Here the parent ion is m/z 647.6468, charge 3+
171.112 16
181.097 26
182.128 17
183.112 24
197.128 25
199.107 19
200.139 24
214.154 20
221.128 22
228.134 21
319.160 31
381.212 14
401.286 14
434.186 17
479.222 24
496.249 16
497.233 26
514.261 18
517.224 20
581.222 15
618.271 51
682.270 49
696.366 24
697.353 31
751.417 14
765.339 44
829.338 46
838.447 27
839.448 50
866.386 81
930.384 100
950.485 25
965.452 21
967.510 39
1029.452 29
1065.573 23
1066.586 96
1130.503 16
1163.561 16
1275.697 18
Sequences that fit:
#1 QIGNTVTPTVTFTM[Oxidation]DGDK 99%
From protein: 14 kDa fatty acid-binding protein (P29498); Protein positions: 31-48
Matched peaks: {"214.154": "a2", "319.160": "y3", "434.186": "y4", "496.249": "b5-H2O", "497.233": "b5-NH3", "514.261": "b5", "517.224": "y5-CH4SO", "581.222": "y5", "618.271": "y6-CH4SO", "682.270": "y6", "696.366": "b7-H2O", "697.353": "b7-NH3", "765.339": "y7-CH4SO", "829.338": "y7", "866.386": "y8-CH4SO", "930.384": "y8", "965.452": "y9-CH4SO", "1029.452": "y9", "1130.503": "y10", "1163.561": "y11-CH4SO"}

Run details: Sample organism: Schistosoma mansoni. Sample conditions: material: esophageal fragment of adult worm; time: adult, 45 days after mouse infection. Protein digestion was performed with trypsin. Spectra from Q Exactive HF.